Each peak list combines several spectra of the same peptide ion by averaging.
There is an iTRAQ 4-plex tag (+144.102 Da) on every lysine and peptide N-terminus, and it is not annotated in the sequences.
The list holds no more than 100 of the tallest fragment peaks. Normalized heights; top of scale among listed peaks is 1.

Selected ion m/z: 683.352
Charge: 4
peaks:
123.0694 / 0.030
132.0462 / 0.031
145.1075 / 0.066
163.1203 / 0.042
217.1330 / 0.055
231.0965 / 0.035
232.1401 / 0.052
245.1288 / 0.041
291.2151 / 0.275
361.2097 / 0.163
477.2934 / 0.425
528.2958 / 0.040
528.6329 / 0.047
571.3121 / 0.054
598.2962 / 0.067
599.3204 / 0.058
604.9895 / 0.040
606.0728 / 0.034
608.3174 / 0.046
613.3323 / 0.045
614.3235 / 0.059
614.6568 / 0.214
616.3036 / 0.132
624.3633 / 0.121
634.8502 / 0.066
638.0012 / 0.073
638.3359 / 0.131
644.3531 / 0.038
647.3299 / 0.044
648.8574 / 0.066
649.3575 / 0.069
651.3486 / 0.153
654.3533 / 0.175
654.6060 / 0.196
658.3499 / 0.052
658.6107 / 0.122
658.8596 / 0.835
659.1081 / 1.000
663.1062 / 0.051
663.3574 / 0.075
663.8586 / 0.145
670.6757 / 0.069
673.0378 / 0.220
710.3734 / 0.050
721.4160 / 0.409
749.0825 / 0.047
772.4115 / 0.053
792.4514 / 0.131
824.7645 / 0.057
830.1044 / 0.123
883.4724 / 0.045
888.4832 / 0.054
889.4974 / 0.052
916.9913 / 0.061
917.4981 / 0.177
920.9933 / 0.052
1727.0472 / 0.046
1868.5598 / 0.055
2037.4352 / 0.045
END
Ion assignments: 291.2151 is y1, 477.2934 is y2, 624.3633 is y3, 721.4160 is y4, 361.2097 is y4(2+), 792.4514 is y5, 888.4832 is y12(2+), 916.9913 is y13(2+), 649.3575 is y14(3+), 673.0378 is y15(3+), 749.0825 is y17(3+), 232.1401 is b1, 670.6757 is b16(3+), 616.3036 is b5-H3PO4, 920.9933 is b15-H3PO4(2+), 658.8596 is precursor-H3PO4(4+), 217.1330 is int PF-CO, 245.1288 is int PF, 145.1075 is intact tag, 659.1081 is precursor-H3PO4(4+) 13C
Proposed peptide: SS(ph)SLDALGPARKEEEAPFWK
Confidence: weak
Next best: SSS(ph)LDALGPARKEEEAPFWK, weak
The peaks do not settle the modification site.
Protein: Uncharacterized protein C1orf198 homolog (Q8C3W1); Protein positions: 174-193; Taxon: Mus musculus

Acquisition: The sample analysed here came from Mus musculus. For these spectra the fragmentation method was HCD.